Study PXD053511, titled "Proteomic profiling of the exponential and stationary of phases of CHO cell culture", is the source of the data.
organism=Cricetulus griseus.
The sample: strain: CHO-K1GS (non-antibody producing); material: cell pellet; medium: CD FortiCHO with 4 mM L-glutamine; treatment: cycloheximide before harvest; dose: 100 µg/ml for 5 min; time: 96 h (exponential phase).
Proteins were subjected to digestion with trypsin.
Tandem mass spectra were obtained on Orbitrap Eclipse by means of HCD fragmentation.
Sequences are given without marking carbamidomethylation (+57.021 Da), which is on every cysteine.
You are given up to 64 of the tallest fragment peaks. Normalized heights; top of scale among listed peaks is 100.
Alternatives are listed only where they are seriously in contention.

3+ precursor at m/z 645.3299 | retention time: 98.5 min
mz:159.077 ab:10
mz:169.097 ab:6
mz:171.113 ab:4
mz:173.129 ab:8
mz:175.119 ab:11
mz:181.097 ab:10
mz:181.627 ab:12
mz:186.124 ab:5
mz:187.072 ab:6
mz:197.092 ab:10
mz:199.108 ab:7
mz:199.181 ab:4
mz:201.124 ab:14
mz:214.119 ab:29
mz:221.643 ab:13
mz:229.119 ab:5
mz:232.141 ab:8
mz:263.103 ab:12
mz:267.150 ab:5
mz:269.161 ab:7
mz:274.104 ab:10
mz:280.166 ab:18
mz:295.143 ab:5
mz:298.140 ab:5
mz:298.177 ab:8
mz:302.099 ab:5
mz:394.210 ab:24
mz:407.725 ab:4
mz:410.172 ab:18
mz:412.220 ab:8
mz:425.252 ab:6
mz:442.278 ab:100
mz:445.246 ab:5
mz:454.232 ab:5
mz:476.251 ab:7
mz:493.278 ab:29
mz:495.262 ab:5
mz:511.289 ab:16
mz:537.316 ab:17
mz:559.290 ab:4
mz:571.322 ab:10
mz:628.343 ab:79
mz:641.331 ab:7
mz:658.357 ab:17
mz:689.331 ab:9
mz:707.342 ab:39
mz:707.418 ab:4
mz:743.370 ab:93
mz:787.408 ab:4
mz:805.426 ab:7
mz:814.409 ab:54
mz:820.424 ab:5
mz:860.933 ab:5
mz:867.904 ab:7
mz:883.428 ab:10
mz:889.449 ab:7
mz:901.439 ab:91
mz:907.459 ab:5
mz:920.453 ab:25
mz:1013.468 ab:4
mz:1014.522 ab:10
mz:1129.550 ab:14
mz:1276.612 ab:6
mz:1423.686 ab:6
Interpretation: VNPTVFFDISADGEPLGR (confidence 99%)
Modifications: none
Formula: C87H132N22O28
Precursor mass error: +5.0 ppm
Matched intensity: 89%
Precursor neutral mass: 1932.968 Da
Fragment ions: 175.119 [y1] | 232.141 [y2] | 442.278 [y4] | 221.643 [y4^2+] | 571.322 [y5] | 628.343 [y6] | 743.370 [y7] | 814.409 [y8] | 901.439 [y9] | 1014.522 [y10] | 1129.550 [y11] | 1276.612 [y12] | 1423.686 [y13] | 860.933 [y16^2+] | 214.119 [b2] | 412.220 [b4] | 511.289 [b5] | 658.357 [b6] | 805.426 [b7] | 920.453 [b8] | 425.252 [y4-NH3] | 883.428 [y9-H2O] | 197.092 [b2-NH3] | 394.210 [b4-H2O] | 493.278 [b5-H2O] | 641.331 [b6-NH3] | 787.408 [b7-H2O] | 186.124 [a2] | 159.077 [int. SA] | 171.113 [int. LG] | 173.129 [int. TV-CO] | 181.097 [int. PT-H2O] | 187.072 [int. AD] | 199.108 [int. PT] | 201.124 [int. TV] | 229.119 [int. DI] | 263.103 [int. FD] | 267.150 [int. FF-CO] | 274.104 [int. SAD] | 280.166 [int. PTV-H2O] | 295.143 [int. FF] | 298.177 [int. PTV] | 302.099 [int. DGE] | 410.172 [int. FFD] | 445.246 [int. PTVF] | 495.262 [int. TVFF] | 707.342 [int. PTVFFD]